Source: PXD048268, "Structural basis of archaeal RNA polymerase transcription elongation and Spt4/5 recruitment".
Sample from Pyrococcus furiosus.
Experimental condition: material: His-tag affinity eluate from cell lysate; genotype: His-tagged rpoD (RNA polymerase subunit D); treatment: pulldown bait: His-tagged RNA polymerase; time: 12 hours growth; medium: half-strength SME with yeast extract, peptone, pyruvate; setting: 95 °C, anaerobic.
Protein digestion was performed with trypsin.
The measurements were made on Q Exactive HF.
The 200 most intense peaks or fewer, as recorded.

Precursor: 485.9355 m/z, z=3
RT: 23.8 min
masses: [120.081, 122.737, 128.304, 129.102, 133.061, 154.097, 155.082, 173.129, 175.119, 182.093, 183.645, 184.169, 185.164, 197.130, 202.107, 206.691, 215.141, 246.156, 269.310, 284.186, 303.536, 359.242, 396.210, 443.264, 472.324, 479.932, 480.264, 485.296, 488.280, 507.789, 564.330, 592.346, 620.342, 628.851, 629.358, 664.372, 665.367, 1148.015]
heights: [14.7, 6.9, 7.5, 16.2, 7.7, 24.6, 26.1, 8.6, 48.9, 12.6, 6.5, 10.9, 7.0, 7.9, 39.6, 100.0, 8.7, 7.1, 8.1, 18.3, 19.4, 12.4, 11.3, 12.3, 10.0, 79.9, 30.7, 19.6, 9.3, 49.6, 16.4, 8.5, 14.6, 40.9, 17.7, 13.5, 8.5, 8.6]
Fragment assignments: 175.12 y1 +R, 246.16 y2 +A, 359.24 y3 +L, 472.32 y4 +L, 443.26 y7++ +REQ, 507.79 y8++ +E, 564.33 y9++ +I, 628.85 y10++ +E, 664.37 y11++ +A, 620.34 y10-NH3++, 182.09 b2-H2O, 479.93 precursor-H2O+++, 480.26 precursor-H2O+++ M+1
Putative IDs:
1. QAEIEREQLLAR [99%]
Modified residues: none | Matched intensity: 45% | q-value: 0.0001 | From protein: Small ribosomal subunit protein uS4 (rps4, P61993) | Protein positions: 65-76 | Order not shown by the fragments: R6-Q8